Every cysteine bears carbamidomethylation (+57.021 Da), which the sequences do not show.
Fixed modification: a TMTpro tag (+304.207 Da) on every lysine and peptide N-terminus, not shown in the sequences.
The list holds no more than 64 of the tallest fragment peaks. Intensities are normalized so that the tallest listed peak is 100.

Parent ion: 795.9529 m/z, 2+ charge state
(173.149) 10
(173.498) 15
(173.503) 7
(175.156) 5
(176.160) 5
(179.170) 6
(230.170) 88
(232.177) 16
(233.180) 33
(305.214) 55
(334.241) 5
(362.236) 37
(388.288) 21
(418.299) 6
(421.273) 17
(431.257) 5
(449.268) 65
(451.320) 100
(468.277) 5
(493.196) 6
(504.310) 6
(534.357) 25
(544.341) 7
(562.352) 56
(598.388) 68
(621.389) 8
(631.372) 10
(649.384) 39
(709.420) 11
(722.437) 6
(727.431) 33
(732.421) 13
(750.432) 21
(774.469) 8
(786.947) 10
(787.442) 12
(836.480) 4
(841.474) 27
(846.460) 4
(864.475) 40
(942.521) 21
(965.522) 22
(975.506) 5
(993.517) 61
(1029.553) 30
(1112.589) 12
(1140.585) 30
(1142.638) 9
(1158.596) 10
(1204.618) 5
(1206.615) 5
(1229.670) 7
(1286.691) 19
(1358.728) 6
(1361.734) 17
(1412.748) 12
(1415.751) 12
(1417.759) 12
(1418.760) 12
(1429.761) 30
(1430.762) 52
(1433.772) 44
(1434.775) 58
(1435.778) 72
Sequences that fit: {"GSLSTNEFK": "very strong"}
PTMs: only the fixed ones | Formula: C58[13C]14H117N13[15N]4O22 | Calculated mass: 1589.8910 Da | Precursor neutral mass: 1589.891 Da | Order taken from the database: none
Interpreted peaks: [(451.320, "y1+"), (598.388, "y2+"), (727.431, "y3+"), (841.474, "y4+"), (942.521, "y5+"), (1029.553, "y6+"), (1142.638, "y7+"), (1229.670, "y8+"), (362.236, "b1+"), (449.268, "b2+"), (562.352, "b3+"), (649.384, "b4+"), (750.432, "b5+"), (864.475, "b6+"), (993.517, "b7+"), (1140.585, "b8+"), (709.420, "y3-H2O+"), (431.257, "b2-H2O+"), (544.341, "b3-H2O+"), (631.372, "b4-H2O+"), (732.421, "b5-H2O+"), (846.460, "b6-H2O+"), (975.506, "b7-H2O+"), (334.241, "a1+"), (421.273, "a2+"), (534.357, "a3+"), (621.389, "a4+"), (722.437, "a5+"), (836.480, "a6+"), (965.522, "a7+"), (1112.589, "a8+"), (786.947, "precursor-H2O++"), (787.442, "precursor-NH3++"), (305.214, "intact tag")]

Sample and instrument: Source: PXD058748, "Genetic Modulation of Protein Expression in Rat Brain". In terms of species, the sample is from Rattus norvegicus. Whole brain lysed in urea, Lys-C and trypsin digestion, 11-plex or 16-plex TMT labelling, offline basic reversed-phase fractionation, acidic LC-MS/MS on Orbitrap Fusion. Cleaved with trypsin. Run on Orbitrap Fusion, fragmented with HCD.